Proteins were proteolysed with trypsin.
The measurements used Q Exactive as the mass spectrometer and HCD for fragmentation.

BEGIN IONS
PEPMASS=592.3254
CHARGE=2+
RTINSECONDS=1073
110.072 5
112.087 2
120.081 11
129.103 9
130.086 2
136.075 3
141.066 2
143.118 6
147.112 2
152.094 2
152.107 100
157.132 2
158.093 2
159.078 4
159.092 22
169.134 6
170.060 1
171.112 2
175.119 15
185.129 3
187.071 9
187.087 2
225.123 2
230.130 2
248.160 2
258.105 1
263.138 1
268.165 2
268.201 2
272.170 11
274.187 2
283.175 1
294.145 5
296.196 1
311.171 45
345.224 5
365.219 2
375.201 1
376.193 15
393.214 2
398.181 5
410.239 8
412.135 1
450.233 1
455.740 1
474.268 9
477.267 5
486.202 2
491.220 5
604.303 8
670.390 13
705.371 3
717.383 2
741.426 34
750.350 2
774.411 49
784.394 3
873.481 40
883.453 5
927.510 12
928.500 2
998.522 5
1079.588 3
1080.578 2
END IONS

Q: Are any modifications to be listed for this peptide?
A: Yes, the following: crotonylation on K2.

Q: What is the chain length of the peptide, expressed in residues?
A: Length: 10 residues.

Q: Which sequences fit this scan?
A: NK(+68.03)VGLLDNSR [99%]

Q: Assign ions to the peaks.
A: 175.119 -> y1 | 376.193 -> y3 | 491.220 -> y4 | 604.303 -> y5 | 717.383 -> y6 | 774.411 -> y7 | 873.481 -> y8 | 311.171 -> b2 | 410.239 -> b3 | 158.093 -> y1-NH3 | 294.145 -> b2-NH3 | 393.214 -> b3-NH3 | 450.233 -> b4-NH3 | 283.175 -> a2 | 112.087 -> immonium R-NH3

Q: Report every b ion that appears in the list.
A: b2 and b3.

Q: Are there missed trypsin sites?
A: No site was missed.

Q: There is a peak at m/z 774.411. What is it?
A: The ion y7 accounts for m/z 774.411: the last 7 residues (GLLDNSR), charge 1+.